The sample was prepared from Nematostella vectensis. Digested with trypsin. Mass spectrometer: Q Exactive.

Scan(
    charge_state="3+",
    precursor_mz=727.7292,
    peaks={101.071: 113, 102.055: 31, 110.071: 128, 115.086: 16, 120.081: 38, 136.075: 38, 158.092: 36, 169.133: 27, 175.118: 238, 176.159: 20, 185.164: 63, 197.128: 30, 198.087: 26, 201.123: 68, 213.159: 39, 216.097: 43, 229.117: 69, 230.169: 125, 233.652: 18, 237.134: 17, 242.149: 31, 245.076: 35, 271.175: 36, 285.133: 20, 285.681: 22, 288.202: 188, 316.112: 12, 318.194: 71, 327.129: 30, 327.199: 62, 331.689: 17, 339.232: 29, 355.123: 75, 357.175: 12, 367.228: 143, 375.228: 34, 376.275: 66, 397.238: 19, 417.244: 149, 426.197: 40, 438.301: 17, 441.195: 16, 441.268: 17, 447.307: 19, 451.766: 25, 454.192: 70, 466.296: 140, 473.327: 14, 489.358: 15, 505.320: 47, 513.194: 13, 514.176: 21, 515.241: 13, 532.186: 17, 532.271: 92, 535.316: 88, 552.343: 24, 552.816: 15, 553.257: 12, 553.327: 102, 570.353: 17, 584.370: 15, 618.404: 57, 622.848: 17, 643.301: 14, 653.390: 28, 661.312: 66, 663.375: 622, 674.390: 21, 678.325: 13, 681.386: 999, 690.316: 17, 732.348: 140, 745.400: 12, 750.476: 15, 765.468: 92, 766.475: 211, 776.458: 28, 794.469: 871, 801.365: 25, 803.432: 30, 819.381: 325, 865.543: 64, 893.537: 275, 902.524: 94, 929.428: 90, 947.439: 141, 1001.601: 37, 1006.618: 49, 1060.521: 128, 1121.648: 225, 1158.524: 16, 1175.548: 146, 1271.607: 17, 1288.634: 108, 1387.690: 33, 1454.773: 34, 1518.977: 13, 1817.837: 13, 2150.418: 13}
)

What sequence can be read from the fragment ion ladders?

Neutral precursor mass: 2180.166 Da, from m/z 727.7292 at charge 3+.

y ions: C-terminus first, starting mass water plus a proton (19.018):
y1 175.118: +156.100 = R
y2 288.202: +113.084 = L/I
y3 417.244: +129.042 = E
y4 532.271: +115.027 = D
y5 661.312: +129.041 = E
y6 732.348: +71.036 = A
y7 819.381: +87.033 = S
y8 947.439: +128.058 = Q
y9 1060.521: +113.082 = L/I
y10 1175.548: +115.027 = D
y11 1288.634: +113.086 = L/I
y12 1387.690: +99.056 = V
What remains between the final y ion and the whole peptide (MH+)? 793.48 = an unresolved gap

b ions: N-terminus first, starting mass one proton (1.007):
b1 367.228: +366.221 = H with the terminal +229.16
b2 466.296: +99.068 = V
b3 553.327: +87.031 = S
b4 681.386: +128.059 = Q
b5 794.469: +113.083 = L/I
b6 893.537: +99.068 = V
b7 1006.618: +113.081 = L/I
b8 1121.648: +115.030 = D

(+229.16)-HVSQLVLDLQSAEDEIR, calculated mass 2180.164 Da, is the peptide that was matched. The steps do not tell L from I, so the letters chosen there are not shown by the ladders.

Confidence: 0.99
Ions assigned: 101.07 -> imm(Q), 102.06 -> imm(E), 110.07 -> imm(H), 158.09 -> y1-NH3+, 175.12 -> y1+, 185.16 -> internal-LV-CO, 198.09 -> internal-SQ-H2O, 201.12 -> internal-LD-CO, 213.16 -> internal-LV, 216.10 -> internal-SQ, 229.12 -> internal-LD, 230.17 -> cleaved tag, 233.65 -> b2++, 242.15 -> internal-QL, 245.08 -> internal-ED, 271.18 -> y2-NH3+, 288.20 -> y2+, 316.11 -> internal-AED, 339.23 -> a1+, 357.18 -> internal-DLQ, 367.23 -> b1+, 417.24 -> y3+, 438.30 -> a2+, 441.27 -> internal-LVLD, 466.30 -> b2+, 515.24 -> y4-NH3+, 532.27 -> y4+, 535.32 -> b3-H2O+, 552.82 -> b8-NH3++, 553.33 -> b3+, 643.30 -> y5-H2O+, 653.39 -> a4+, 661.31 -> y5+, 663.38 -> b4-H2O+, 681.39 -> b4+, 732.35 -> y6+, 766.48 -> a5+, 776.46 -> b5-H2O+, 794.47 -> b5+, 801.37 -> y7-H2O+, 819.38 -> y7+, 865.54 -> a6+, 893.54 -> b6+, 929.43 -> y8-H2O+, 947.44 -> y8+, 1006.62 -> b7+, 1060.52 -> y9+, 1121.65 -> b8+, 1158.52 -> y10-NH3+, 1175.55 -> y10+, 1271.61 -> y11-NH3+, 1288.63 -> y11+, 1387.69 -> y12+